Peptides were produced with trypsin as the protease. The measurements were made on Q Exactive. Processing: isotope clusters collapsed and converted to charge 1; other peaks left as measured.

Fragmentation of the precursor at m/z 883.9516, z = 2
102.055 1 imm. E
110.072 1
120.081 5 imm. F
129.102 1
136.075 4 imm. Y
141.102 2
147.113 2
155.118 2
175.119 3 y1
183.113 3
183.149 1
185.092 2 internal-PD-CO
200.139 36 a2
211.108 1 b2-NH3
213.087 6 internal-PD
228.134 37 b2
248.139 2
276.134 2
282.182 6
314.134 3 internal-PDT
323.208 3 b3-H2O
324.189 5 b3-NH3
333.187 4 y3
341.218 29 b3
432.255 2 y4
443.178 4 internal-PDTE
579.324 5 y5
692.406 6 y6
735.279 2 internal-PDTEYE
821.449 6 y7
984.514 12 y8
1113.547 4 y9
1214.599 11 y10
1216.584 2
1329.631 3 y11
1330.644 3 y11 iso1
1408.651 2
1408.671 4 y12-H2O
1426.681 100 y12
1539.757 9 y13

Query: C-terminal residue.
R (arginine).

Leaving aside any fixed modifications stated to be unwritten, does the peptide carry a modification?
No reportable modification.

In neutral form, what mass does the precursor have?
It comes to 1765.889 Da, via (m/z − 1.00728) × 2.

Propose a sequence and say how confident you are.
NLLPDTEYELFVSAR (0.99)